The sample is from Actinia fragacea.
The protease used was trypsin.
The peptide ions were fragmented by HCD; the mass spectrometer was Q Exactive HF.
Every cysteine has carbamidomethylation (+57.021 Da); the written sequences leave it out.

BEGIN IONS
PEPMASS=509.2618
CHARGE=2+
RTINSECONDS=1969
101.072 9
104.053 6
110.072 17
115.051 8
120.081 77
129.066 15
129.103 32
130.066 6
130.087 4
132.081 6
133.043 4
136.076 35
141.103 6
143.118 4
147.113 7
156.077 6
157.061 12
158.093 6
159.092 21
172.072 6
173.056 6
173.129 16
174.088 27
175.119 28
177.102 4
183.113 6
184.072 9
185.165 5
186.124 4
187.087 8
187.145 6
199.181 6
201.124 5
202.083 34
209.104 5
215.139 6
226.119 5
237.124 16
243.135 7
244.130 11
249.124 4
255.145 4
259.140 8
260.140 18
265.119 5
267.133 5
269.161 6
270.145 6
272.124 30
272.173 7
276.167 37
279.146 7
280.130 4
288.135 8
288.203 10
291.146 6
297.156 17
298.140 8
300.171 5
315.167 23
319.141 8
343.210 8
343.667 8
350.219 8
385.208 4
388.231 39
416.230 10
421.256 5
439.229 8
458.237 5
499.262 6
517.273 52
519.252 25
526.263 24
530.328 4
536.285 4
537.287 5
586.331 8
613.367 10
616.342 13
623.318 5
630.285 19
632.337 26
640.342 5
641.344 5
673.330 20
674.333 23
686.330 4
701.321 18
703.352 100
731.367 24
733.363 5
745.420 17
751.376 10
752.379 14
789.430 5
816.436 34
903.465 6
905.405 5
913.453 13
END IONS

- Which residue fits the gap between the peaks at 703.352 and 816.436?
  Measured gap 113.084 versus residue mass 113.084: a match to leucine or isoleucine (L/I).

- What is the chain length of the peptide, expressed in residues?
  A total of 9 residues.

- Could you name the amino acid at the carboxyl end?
  Arginine [R].

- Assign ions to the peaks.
  y6 703.35 | y5 517.27 | y4 388.23 | y7 816.44 | b2 202.08 | y1 175.12 | a2 174.09 | b3 315.17 | W immonium 159.09 | b5 630.29 | b3-H2O 297.16 | b2-H2O 184.07 | b3-NH3 298.14 | y5++ 259.14 | y6-NH3++ 343.67 | y1-NH3 158.09 | y8 903.47 | y5-H2O 499.26 | y6-NH3 686.33

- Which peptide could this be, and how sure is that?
    NSLWEGGVR, probability 99%

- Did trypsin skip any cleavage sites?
  No site was missed.